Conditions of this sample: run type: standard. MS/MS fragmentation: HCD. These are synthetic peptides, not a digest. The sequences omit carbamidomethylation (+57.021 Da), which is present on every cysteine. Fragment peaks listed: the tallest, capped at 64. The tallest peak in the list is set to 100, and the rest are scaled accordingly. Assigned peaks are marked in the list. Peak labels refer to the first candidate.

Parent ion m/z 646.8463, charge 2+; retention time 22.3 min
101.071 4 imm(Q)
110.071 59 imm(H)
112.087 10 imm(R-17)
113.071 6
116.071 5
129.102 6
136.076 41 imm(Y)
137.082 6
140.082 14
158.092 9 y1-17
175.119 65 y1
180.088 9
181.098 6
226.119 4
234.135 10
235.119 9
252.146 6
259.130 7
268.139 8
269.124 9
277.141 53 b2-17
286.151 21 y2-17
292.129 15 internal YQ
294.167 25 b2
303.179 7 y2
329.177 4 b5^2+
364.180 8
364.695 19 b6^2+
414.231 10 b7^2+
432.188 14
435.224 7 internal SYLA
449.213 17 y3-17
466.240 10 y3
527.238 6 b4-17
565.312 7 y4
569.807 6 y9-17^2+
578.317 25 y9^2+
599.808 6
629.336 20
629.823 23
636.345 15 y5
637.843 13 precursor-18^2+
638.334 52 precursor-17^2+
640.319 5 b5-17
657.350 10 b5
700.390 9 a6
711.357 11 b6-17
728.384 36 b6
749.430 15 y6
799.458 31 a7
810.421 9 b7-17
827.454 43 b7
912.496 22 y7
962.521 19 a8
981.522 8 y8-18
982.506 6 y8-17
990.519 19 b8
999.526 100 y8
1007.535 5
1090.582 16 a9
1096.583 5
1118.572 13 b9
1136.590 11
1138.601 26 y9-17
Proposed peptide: HRSYLAVYQR
Estimated confidence: 99%
Modified residues: none; Theoretical neutral mass: 1291.6786 Da; Explained intensity: 82%; Bonds covered: 9 of 9; Neutral mass: 1291.678 Da